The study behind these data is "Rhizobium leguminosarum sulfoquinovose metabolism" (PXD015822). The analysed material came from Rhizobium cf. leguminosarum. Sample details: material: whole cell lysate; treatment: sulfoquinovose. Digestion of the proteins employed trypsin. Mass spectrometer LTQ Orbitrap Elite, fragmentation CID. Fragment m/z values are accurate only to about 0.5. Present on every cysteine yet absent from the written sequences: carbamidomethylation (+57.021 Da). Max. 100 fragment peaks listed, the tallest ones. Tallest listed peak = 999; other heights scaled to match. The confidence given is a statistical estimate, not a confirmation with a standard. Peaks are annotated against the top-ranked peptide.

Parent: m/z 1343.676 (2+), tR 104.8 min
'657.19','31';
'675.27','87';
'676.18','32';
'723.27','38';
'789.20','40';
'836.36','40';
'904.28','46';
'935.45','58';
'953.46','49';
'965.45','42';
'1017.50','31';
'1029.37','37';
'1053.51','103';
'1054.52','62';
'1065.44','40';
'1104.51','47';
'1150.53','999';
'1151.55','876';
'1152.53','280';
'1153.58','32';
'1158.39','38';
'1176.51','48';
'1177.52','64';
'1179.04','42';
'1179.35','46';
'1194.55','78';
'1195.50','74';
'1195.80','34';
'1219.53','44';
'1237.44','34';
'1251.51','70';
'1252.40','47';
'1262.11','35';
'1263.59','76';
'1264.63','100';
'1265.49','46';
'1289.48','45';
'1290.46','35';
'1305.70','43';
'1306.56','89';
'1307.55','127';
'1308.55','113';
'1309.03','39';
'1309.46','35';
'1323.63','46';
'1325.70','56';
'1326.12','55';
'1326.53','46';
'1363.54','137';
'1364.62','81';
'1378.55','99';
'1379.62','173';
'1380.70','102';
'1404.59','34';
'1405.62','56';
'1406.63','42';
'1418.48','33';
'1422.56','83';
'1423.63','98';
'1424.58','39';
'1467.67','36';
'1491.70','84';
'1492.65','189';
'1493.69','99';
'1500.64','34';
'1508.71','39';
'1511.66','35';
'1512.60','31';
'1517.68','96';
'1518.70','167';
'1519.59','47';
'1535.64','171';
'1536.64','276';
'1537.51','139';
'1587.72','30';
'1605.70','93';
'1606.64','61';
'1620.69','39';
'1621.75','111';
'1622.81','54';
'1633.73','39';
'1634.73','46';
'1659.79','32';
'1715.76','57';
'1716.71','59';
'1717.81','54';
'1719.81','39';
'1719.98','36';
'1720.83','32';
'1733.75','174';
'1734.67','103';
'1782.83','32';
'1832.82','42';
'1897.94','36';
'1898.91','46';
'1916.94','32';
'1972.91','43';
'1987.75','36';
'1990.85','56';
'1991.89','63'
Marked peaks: y14 at 1492.65 | y16 at 1733.75 | y13 at 1363.54 | a11 at 1053.51 | y16 isotope at 1734.67 | y14 isotope at 1493.69 | y15 at 1605.70 | y12 at 1306.56 | y6 at 675.27 | y13 isotope at 1364.62 | y19 isotope at 1991.89 | y15 isotope at 1606.64 | b10-H2O at 935.45 | y16-H2O at 1715.76 | y19 at 1990.85 | b10 at 953.46 | y10 at 1104.51 | b19 isotope at 1898.91 | y8 at 904.28 | b13 at 1323.63 | y12-NH3 at 1289.48 | y11 at 1219.53 | y19-H2O at 1972.91 | b13-H2O at 1305.70 | y17 at 1832.82 | b9-H2O at 836.36 | y7 at 789.20 | b15 at 1467.67 | b19 at 1897.94 | y12-NH3 isotope at 1290.46 | y18-NH3 at 1916.94 | y6 isotope at 676.18 | b18 at 1782.83 | y9 at 1017.50 | y15-H2O at 1587.72
Leading candidate: VIAALDLGTVQLEGSDSLDNPNAVFQ 0.99
PTMs: none; Formula: C117H188N30O42; Order not fixed by the main ion series: V1-L7, G8-T9, P21-Q26